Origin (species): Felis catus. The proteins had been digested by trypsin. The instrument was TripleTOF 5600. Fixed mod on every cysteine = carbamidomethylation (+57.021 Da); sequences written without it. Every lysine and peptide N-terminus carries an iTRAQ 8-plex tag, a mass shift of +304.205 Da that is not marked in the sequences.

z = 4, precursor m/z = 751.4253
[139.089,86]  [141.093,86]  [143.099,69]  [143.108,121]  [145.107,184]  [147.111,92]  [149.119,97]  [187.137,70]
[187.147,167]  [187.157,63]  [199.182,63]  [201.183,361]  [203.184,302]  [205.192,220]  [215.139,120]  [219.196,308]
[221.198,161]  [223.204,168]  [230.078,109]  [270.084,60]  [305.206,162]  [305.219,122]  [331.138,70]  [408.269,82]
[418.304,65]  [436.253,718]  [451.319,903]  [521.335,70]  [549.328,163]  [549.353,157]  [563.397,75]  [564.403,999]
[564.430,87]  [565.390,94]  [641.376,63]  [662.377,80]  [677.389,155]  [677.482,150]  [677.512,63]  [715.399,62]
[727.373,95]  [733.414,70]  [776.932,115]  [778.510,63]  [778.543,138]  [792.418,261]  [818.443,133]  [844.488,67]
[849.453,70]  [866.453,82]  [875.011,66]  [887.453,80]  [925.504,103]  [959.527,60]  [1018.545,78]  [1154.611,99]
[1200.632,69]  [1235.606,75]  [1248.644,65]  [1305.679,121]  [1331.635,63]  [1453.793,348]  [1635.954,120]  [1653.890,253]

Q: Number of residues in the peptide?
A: It has 20 residues.

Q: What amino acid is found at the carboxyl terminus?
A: K, lysine.

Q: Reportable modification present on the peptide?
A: Modifications to report: none.

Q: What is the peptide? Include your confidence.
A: MIQDGKGDVTITNDGATILK
Estimated confidence: 99%
Alternatives: none

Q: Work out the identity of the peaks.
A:
- y1, 451.319
- y2, 564.403
- y3, 677.482
- y4, 778.543
- b1, 436.253
- b2, 549.328
- b3, 677.389
- b4, 792.418
- b5, 849.453
- b6^2, 641.376
- b8, 1453.793
- b9^2, 776.932
- b10, 1653.890
- b10-18^2, 818.443
- b11-18^2, 875.011
- b12-18^2, 925.504
- b17-18^2, 1154.611
- a2, 521.335
- internal TI, 215.139
- internal ND, 230.078
- internal DGKG, 662.377
- internal QDGK, 733.414

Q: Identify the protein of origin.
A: T-complex protein 1 subunit delta (CCT4, A0ABI7VRY6), residues 149 to 168.